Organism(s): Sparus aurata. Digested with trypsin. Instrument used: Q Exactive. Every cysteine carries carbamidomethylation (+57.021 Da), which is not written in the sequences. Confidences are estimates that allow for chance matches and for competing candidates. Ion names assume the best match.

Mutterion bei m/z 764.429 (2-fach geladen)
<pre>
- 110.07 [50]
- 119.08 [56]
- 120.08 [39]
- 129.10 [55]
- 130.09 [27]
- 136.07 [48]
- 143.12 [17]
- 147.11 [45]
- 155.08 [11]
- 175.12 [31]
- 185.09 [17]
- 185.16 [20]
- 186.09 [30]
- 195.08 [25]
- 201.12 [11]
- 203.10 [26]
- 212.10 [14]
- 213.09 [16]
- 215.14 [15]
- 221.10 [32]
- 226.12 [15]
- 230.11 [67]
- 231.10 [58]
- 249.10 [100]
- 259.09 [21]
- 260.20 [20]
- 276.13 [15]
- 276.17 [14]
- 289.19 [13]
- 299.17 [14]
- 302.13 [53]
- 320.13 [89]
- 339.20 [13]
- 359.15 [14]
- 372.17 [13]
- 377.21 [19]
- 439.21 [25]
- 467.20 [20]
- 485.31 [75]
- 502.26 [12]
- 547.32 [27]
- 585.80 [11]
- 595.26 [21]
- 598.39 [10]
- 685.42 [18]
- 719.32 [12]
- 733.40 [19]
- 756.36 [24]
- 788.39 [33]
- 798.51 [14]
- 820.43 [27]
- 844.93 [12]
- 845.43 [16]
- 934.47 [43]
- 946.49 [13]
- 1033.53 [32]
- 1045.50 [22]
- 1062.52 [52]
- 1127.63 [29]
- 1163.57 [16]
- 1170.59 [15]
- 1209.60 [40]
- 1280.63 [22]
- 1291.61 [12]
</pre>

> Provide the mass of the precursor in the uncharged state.
Multiplying (m/z − 1.00728) by 2 gives a neutral mass of 1526.843 Da.

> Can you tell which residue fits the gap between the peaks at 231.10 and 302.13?
The step is 71.03; alanine (A) has residue mass 71.04 and matches it.

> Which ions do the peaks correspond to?
147.11 y1, 260.20 y2, 485.31 y4, 598.39 y5, 685.42 y6, 798.51 y7, 1127.63 y10, 231.10 b2, 302.13 b3, 129.10 y1-H2O, 130.09 y1-NH3, 213.09 b2-H2O, 203.10 a2, 339.20 internal LPQ

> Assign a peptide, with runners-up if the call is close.
TEAVSNQISLPQLK - 90%

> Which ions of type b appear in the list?
b2 and b3.

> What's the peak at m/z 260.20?
Identity of m/z 260.20: y2 - the last 2 residues (LK), charge 1+.